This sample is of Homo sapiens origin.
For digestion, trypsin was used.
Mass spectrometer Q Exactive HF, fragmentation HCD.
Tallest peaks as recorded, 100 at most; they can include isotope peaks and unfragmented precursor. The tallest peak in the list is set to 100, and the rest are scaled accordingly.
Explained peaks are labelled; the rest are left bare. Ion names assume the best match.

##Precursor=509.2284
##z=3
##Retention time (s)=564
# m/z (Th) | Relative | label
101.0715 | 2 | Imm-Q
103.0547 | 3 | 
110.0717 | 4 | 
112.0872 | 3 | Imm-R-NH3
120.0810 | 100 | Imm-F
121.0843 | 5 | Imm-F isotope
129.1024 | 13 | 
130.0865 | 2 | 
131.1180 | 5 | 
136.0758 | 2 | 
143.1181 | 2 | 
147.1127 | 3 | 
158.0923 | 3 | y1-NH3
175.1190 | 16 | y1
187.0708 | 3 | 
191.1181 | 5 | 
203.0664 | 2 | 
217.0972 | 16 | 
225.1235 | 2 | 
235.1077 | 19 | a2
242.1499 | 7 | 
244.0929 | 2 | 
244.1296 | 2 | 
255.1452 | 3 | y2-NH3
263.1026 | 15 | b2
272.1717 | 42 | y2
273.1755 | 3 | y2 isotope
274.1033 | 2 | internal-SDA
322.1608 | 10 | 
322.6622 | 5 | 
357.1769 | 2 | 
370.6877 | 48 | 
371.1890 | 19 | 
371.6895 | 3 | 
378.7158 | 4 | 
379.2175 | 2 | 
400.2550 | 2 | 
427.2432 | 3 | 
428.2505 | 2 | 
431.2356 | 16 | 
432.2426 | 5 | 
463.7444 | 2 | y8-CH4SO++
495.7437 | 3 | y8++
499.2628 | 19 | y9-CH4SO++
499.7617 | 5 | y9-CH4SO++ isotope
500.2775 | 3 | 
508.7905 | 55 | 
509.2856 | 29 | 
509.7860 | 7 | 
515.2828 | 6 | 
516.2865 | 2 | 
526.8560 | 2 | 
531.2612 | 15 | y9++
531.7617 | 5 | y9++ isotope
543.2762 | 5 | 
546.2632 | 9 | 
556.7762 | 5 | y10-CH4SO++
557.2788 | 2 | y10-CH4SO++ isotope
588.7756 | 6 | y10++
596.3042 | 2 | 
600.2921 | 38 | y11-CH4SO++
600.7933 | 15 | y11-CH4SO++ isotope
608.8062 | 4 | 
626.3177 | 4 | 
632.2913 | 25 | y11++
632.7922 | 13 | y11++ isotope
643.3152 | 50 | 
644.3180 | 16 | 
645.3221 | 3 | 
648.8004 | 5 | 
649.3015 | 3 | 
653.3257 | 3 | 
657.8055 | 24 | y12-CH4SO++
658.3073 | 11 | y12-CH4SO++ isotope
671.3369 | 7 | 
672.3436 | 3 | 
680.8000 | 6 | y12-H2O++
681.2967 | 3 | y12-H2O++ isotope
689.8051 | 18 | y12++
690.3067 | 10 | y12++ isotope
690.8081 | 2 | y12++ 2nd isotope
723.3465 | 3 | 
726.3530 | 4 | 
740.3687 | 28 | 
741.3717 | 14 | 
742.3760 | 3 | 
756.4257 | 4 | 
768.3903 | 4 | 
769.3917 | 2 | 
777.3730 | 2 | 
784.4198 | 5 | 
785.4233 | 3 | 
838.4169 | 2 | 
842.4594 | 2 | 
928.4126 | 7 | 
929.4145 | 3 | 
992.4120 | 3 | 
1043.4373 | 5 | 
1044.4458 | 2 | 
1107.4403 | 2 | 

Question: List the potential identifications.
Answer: FDSDAASQRM(ox)EPR
ID confidence: 99%
Alternatives: none close

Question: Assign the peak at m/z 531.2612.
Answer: m/z 531.2612 is identified as y9++, representing the last 9 residues (AASQRMEPR), charge 2+.

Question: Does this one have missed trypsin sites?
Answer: The enzyme failed to cut after R9, giving a count of 1.

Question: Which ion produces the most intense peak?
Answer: The peak at m/z 120.0810 is assigned to Imm-F, which represents the immonium ion of phenylalanine.

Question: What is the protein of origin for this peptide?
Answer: HLA class I histocompatibility antigen, A alpha chain (HLA-A, P04439), residues 60 to 72.